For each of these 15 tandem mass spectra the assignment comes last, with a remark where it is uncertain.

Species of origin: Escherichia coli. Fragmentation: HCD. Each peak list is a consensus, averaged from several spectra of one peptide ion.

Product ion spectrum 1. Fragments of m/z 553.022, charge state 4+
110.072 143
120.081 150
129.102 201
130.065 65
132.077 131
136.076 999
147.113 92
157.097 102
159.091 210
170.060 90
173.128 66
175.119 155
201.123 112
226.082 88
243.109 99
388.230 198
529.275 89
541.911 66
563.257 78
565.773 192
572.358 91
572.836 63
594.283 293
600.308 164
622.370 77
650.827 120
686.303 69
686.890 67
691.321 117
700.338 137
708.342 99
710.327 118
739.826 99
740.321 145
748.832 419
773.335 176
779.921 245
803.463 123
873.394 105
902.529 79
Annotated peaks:
  594.283 y10^2
  565.773 y9^2
  773.335 y6
  175.119 y1
  120.081 F immonium
  110.072 H immonium
  650.827 y11^2
  708.342 y12^2
  686.303 y5
Leading candidate: RTHRN(+0.98)QDLGPFISHEMNR (confidence 90%)
Species: Escherichia coli

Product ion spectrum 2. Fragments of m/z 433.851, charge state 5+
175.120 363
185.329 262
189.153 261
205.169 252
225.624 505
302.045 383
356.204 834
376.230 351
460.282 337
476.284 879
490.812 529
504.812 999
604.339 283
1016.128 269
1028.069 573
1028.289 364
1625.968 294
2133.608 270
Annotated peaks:
  504.812 b10^2
  476.284 y4
  175.120 y1
  460.282 b9-H2O^2
  604.339 y5
Leading candidate: RGRKPAVATAPATGQVQSLTR (confidence 60%) or other (confidence 40%)

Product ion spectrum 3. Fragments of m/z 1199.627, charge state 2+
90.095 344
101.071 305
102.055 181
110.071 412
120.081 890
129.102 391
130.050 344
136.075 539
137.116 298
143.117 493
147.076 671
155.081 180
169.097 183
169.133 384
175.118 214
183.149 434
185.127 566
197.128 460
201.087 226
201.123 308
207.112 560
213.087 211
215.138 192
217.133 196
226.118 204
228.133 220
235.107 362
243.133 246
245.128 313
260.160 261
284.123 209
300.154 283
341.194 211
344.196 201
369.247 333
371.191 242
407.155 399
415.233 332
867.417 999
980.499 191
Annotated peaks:
  120.081 F immonium
  147.076 y1
  207.112 a2
  110.071 H immonium
  407.155 b4
  235.107 b2
  130.050 y1-NH3
  101.071 Q immonium
  300.154 int GIE
  260.160 y2
  243.133 y2-NH3
  371.191 int GIEA
  228.133 int GIG
  102.055 E immonium
Leading candidate: SFGDIPLVHGMPFISGIGIEALQ (confidence 60%) or other (confidence 40%)

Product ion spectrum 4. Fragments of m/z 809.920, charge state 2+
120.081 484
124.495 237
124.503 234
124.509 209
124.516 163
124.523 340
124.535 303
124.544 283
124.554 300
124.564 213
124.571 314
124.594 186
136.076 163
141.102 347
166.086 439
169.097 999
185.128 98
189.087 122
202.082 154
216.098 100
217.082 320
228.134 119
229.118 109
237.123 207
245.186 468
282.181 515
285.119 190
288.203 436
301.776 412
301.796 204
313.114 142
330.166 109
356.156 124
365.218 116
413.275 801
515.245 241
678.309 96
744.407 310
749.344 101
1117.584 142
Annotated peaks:
  413.275 y4
  282.181 int PAL
  245.186 y2
  217.082 b2
  515.245 b5
  136.076 Y immonium
  189.087 a2
  330.166 b3
  749.344 b7
  678.309 b6
Leading candidate: SELNAYASQIEPALL (confidence 99%)
Species: Escherichia coli

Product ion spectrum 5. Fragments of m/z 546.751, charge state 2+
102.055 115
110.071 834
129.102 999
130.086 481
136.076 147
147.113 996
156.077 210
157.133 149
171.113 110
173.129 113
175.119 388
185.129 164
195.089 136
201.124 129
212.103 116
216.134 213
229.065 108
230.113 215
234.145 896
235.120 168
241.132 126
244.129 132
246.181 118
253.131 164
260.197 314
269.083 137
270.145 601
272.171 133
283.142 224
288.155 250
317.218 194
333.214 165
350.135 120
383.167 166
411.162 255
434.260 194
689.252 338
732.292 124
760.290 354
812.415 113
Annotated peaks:
  129.102 y1-H2O
  147.113 y1
  234.145 y2
  110.071 H immonium
  130.086 y1-NH3
  760.290 b7
  689.252 b6
  411.162 b4
  216.134 y2-H2O
  383.167 a4
  333.214 y3
  136.076 Y immonium
  732.292 a7
  350.135 int YDA
  102.055 E immonium
  171.113 int AV
Leading candidate: SGEHYDAVSK (confidence 99%)
Species: Escherichia coli

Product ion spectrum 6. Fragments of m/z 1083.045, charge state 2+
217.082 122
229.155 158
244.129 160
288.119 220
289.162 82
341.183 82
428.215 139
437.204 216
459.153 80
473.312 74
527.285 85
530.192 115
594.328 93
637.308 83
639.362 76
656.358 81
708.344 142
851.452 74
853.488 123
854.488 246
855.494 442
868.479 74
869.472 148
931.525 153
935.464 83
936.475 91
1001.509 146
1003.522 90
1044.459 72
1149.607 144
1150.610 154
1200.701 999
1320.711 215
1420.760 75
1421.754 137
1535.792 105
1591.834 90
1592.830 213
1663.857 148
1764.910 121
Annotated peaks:
  288.119 b3
  1320.711 y13
  1592.830 y16
  1150.610 y11
  1663.857 y17
  708.344 y7
  1421.754 y14
  217.082 b2
  1764.910 y18
  1535.792 y15
  936.475 y9
  637.308 y6
  289.162 y3
Leading candidate: SEALTAGNTGLTLN(+0.98)IAANYGGR (confidence 75%) or SEALTAGN(+0.98)TGLTLNIAANYGGR (confidence 20%)
Too few site-determining ions to place the modification firmly.
Species: Escherichia coli

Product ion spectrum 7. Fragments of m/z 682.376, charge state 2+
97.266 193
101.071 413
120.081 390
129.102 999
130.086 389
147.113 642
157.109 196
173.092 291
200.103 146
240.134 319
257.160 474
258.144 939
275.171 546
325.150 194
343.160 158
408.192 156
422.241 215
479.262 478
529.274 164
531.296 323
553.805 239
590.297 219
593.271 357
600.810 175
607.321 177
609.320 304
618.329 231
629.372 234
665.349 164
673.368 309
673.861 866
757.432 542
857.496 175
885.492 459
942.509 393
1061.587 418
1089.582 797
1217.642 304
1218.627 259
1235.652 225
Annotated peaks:
  129.102 y1-H2O
  258.144 y2-NH3
  673.861 p-NH3^2
  1089.582 b10
  147.113 y1
  275.171 y2
  757.432 b7
  479.262 y4
  257.160 y2-H2O
  885.492 b8
  1061.587 a10
  101.071 Q immonium
  942.509 b9
  120.081 F immonium
  130.086 y1-NH3
  673.368 p-H2O^2
  1217.642 b11
  609.320 b11^2
  1218.627 b11 iso1
  629.372 b6
  590.297 y5-NH3
  422.241 y3
  607.321 y5
  600.810 b11-NH3^2
  857.496 a8
Leading candidate: RKGSSLQQGFQK (confidence 99%)
Species: Escherichia coli

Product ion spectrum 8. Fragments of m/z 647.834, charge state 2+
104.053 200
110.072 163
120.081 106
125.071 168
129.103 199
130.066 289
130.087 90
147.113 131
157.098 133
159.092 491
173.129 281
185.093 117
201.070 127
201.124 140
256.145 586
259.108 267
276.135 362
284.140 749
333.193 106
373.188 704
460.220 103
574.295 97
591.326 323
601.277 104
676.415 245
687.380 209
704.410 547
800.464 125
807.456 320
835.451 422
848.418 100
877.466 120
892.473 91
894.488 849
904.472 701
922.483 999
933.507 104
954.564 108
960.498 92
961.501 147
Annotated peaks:
  922.483 b8
  894.488 a8
  284.140 int PW
  373.188 y3
  904.472 b8-H2O
  256.145 int PW-CO
  704.410 b6
  159.092 W immonium
  835.451 b7
  276.135 y2
  591.326 b5
  807.456 a7
  676.415 a6
  687.380 b6-NH3
  104.053 M immonium
  157.098 int SP-CO
  185.093 int SP
  460.220 y4
  574.295 b5-NH3
Leading candidate: RYLGTIMSPWA (confidence 99%)
Species: Escherichia coli

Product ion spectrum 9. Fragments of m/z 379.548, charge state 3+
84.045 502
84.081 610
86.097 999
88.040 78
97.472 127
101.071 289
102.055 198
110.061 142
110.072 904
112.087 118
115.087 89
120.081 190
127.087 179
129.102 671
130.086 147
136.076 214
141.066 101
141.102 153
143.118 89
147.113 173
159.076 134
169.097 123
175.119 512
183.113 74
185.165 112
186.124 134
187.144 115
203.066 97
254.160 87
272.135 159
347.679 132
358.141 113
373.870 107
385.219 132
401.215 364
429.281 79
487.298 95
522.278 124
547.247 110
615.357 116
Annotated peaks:
  86.097 L/I immonium
  110.072 H immonium
  175.119 y1
  84.045 Q-NH3 immonium
  101.071 Q immonium
  272.135 b2
  385.219 b3
  522.278 b4
  112.087 R-NH3 immonium
  615.357 y5
  373.870 p-NH3^3
  487.298 y4
Leading candidate: RN(+0.98)IHQQALR (confidence 99%)
Species: Escherichia coli

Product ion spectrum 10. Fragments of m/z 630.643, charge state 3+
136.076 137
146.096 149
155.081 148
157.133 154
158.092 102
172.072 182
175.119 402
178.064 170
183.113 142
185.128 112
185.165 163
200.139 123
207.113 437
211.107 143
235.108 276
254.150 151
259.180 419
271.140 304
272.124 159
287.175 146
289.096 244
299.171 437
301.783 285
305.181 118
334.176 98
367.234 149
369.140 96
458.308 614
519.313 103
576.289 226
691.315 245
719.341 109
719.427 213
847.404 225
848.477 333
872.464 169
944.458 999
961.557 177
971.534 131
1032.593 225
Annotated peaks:
  944.458 y8
  207.113 a2
  175.119 y1
  235.108 b2
  691.315 y5
  576.289 y4
  847.404 y7
  272.124 int GVD
  254.150 int PGV
  719.341 b6
  158.092 y1-NH3
  334.176 b3
Leading candidate: SFVQEQVQPGVDNTWR (confidence 99%)
Species: Escherichia coli

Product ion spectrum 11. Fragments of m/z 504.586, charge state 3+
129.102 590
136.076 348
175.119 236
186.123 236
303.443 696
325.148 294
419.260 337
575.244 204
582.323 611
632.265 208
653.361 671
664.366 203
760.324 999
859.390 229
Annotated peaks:
  760.324 b7
  653.361 y6
  582.323 y5
  129.102 y1-H2O
  136.076 Y immonium
  419.260 y4
  186.123 int GK
  859.390 b8
  632.265 b6
  575.244 b5
Leading candidate: SDRTDGQVAYGKSK (confidence 90%)

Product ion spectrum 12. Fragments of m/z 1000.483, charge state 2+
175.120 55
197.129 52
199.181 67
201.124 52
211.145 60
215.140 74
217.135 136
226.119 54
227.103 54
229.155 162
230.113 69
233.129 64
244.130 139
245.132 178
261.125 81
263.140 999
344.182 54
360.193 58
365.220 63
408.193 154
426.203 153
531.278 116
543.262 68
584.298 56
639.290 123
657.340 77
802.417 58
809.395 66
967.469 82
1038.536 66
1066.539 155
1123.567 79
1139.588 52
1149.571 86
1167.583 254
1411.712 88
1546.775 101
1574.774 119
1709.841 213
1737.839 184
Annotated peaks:
  263.140 y2
  1167.583 b11
  1709.841 a15
  1737.839 b15
  245.132 y2-H2O
  1066.539 b10
  408.193 y3-H2O
  426.203 y3
  639.290 b5
  1574.774 b14
  1546.775 a14
  1411.712 b13
  1149.571 b11-H2O
  967.469 b9
  261.125 int YP
  809.395 b7
  1038.536 a10
  233.129 int YP-CO
  584.298 b11^2
  1139.588 a11
  201.124 int VT
Leading candidate: RYGFDAVSAVTPFYYPF (confidence 99%)
Species: Escherichia coli

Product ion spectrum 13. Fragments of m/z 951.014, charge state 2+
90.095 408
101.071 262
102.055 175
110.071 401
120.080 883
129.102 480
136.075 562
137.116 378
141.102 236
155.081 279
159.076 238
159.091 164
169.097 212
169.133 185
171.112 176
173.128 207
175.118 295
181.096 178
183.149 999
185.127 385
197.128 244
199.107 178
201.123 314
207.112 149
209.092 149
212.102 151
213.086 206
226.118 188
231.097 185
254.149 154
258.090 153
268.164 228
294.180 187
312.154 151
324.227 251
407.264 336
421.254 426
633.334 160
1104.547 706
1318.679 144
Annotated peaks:
  120.080 F immonium
  1104.547 y9
  421.254 y3
  175.118 y1
  324.227 int PIL
  159.076 b2
  633.334 y5
  312.154 int PDV
  1318.679 y11
Leading candidate: SATPILTLPC(+57.02)LTPDVFR (confidence 90%)
Species: Escherichia coli

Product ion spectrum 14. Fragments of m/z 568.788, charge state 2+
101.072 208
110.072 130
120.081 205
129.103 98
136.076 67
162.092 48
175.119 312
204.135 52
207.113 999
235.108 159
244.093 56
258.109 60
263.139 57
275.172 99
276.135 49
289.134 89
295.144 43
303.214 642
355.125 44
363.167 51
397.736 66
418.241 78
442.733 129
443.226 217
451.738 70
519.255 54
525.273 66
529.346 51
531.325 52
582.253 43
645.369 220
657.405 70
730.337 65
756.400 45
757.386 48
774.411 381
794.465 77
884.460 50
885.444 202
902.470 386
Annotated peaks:
  207.113 a2
  303.214 y2
  902.470 y7
  774.411 y6
  175.119 y1
  645.369 y5
  443.226 y7-NH3^2
  101.072 Q immonium
  120.081 F immonium
  885.444 y7-NH3
  235.108 b2
  442.733 y7-H2O^2
  418.241 y3
  451.738 y7^2
  525.273 y8^2
  258.109 int QE
  244.093 int EN
  531.325 y4
  363.167 b3
  884.460 y7-H2O
  276.135 int FQ
  757.386 y6-NH3
  756.400 y6-H2O
Leading candidate: SFQENLDKR (confidence 99%)

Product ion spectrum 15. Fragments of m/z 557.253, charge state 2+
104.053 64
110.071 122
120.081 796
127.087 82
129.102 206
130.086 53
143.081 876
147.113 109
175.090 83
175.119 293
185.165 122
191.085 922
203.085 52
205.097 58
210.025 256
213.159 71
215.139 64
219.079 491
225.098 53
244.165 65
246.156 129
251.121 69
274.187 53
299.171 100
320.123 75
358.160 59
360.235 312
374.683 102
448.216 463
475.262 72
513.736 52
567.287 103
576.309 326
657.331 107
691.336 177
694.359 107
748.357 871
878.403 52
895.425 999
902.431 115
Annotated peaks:
  895.425 y8
  191.085 a2
  748.357 y7
  120.081 F immonium
  219.079 b2
  448.216 y8^2
  576.309 y5
  360.235 y3
  175.119 y1
  691.336 y6
  374.683 y7^2
  320.123 int FGD
  475.262 y4
  104.053 M immonium
  205.097 int FG
  878.403 y8-NH3
  513.736 y9^2
Leading candidate: SMFGDTDGKR (confidence 99%)
Species: Escherichia coli